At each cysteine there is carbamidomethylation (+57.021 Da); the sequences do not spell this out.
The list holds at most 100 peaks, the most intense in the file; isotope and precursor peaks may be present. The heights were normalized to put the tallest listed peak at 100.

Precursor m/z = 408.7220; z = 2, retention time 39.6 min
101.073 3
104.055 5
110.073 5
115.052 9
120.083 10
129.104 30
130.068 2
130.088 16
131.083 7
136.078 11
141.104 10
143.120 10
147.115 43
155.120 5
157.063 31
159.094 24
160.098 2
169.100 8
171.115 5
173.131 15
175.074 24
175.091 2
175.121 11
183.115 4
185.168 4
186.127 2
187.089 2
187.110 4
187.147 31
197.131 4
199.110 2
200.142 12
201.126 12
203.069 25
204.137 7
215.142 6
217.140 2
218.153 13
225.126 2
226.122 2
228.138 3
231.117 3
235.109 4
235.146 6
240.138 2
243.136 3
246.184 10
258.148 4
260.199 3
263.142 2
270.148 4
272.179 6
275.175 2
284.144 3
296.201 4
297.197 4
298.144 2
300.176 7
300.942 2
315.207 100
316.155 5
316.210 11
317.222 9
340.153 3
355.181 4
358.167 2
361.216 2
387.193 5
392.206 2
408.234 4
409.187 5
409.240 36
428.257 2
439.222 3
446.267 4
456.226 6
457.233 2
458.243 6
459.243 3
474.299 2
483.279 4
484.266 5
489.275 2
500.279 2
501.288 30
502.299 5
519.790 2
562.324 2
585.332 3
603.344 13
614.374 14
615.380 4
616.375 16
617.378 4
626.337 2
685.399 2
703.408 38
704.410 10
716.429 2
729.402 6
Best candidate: SDLWPAK
Match probability: 99%
PTMs: none
Theoretical neutral mass: 815.4178 Da
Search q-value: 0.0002
Organism: Carnobacterium divergens
Neutral mass: 815.429 Da
Matched peaks: 147.12 is y1; 218.15 is y2; 315.21 is y3; 501.29 is y4; 614.37 is y5; 729.40 is y6; 203.07 is b2; 316.16 is b3; 129.10 is y1-H2O; 130.09 is y1-NH3; 200.14 is y2-H2O; 201.13 is y2-NH3; 297.20 is y3-H2O; 483.28 is y4-H2O; 484.27 is y4-NH3; 298.14 is b3-H2O; 175.07 is a2; 355.18 is int. WPA; 159.09 is Imm-W; 160.10 is Imm-W isotope; 316.21 is y3 isotope; 615.38 is y5 isotope
Likely co-fragmented peptide: ISGLELGK (2+, m/z 408.75): 204.14 is y2; 258.15 is b3; 317.22 is y3; 446.27 is y4; 500.28 is b5; 616.38 is y6; 703.41 is y7

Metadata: Sample conditions: material: bacterial cells; medium: meat simulation medium; time: exponential growth phase. enzyme=trypsin. Fragment spectra were generated by HCD and measured on Q Exactive HF-X.